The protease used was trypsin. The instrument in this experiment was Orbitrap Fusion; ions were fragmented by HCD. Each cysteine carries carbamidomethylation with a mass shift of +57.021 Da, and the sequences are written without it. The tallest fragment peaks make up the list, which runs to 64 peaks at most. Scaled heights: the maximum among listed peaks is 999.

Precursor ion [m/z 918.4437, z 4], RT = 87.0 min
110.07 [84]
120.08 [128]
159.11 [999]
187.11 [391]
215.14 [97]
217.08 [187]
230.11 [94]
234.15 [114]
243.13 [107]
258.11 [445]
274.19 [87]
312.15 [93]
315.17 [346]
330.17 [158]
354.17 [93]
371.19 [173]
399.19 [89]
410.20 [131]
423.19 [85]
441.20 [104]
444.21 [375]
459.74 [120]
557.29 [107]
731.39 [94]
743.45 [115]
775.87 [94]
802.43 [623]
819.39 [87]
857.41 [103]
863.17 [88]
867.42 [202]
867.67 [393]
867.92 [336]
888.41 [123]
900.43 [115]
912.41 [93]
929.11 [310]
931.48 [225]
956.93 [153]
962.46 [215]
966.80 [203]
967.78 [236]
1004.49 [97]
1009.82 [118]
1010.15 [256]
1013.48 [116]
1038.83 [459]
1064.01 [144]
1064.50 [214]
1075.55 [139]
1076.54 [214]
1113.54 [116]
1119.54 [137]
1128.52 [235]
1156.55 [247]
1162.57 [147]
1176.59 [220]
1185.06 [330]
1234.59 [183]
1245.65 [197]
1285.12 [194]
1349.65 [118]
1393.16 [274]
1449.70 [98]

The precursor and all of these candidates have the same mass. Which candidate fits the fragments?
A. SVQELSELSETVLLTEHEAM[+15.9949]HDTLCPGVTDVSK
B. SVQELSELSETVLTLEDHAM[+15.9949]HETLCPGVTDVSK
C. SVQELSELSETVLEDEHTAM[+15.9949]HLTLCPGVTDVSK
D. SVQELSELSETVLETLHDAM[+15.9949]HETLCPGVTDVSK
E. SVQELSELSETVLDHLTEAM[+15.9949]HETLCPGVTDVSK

Answer: D
Matched ions (b and y): 25 for A, 24 for B, 24 for C, 27 for D and 23 for E.

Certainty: 95%
Peak annotations:
a2+	159.11
y8+	802.43
y28+++	1038.83
int. QE	258.11
b2+	187.11
b4+	444.21
b3+	315.17
y21++	1185.06
y25+++	929.11
y25++	1393.16
y27+++ isotope	1010.15
y20++	1128.52
y11+	1176.59
y9+	962.46
y29+++	1076.54
y26+++	966.80
y23++	1285.12
int. SE	217.08
y22++	1234.59
int. QEL	371.19
int. ELS	330.17
y17++	956.93
y19++	1064.01
y10+	1075.55
y30+++	1119.54
y16++	888.41
y27+++	1009.82
y24++	1349.65
b30+++	1113.54
y18++	1013.48
y2+	234.15
b5+	557.29
int. EL	243.13
y26++	1449.70
int. TL	215.14
int. QE-CO	230.11
int. ELS-H2O	312.15
immonium H	110.07